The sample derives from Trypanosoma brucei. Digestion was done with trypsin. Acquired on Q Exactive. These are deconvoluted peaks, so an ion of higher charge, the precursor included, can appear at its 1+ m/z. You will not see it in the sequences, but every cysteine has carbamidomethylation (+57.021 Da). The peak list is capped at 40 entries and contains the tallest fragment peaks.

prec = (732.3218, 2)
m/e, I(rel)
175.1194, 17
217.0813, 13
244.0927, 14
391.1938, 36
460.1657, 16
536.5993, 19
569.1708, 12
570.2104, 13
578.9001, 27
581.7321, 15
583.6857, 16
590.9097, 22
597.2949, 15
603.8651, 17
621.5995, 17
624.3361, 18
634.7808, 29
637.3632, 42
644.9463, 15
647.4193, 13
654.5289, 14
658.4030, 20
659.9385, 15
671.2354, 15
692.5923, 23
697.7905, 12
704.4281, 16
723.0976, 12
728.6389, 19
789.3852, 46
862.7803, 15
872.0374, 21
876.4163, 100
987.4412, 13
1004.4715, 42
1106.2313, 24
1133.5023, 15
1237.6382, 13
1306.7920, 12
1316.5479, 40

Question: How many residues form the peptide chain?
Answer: It contains 13 residues.

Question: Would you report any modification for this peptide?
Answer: No, there is none to report.

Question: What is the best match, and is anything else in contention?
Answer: TDNEQSGNNLSER
Reliability: 0.99

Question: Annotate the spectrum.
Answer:
175.12 y1
391.19 y3
789.39 y7
876.42 y8
1004.47 y9
1133.50 y10
217.08 b2
460.17 b4
987.44 y9-NH3
570.21 b5-H2O

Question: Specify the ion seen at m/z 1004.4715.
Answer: The peak at m/z 1004.4715 is assigned to y9, which represents the last 9 residues (QSGNNLSER), charge 1+.

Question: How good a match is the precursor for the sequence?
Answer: The m/z calculates to 732.3215, so the error is +0.4 ppm.

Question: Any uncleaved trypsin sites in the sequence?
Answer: There are none.

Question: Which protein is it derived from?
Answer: Arginine N-methyltransferase, putative (Tb10.70.3860, Q38BP3), residues 76 to 88.